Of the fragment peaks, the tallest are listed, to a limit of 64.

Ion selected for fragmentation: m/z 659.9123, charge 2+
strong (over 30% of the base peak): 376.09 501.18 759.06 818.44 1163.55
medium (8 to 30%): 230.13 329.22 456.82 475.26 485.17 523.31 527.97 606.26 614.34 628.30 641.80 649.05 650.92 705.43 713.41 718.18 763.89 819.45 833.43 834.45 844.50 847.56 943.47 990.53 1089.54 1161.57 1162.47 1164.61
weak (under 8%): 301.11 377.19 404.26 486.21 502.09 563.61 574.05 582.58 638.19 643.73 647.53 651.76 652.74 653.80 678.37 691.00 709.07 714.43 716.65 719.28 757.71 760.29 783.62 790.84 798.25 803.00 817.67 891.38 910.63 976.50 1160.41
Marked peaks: a1 at 301.11, b1 at 329.22, y1 at 376.09, y1+i at 377.19, y2 at 475.26, b3 at 501.18, b3+i at 502.09, y3 at 606.26, b4 at 614.34, prec-H2O^2 at 650.92, y4 at 705.43, b5 at 713.41, b5+i at 714.43, y5 at 818.44, y5+i at 819.45, b6 at 844.50, b7 at 943.47, y7 at 990.53
Possible peptides: {"(+229.16)-VGDIVMVK(+229.16)": "very strong"}
Chemical formula: C54[13C]8H109N11[15N]2O15S | Calculated mass: 1317.8096 Da | Precursor mass error: +0.3 ppm | Matched intensity: 51% | Bond coverage: 6 of 7 | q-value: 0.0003 | Observed mass: 1317.810 Da

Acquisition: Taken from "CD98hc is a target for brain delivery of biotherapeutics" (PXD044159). Organism: Homo sapiens. Protein digestion was performed with trypsin. Fragmentation was carried out by CID, with Orbitrap Fusion as the instrument. Fragment m/z values are accurate only to about 0.5.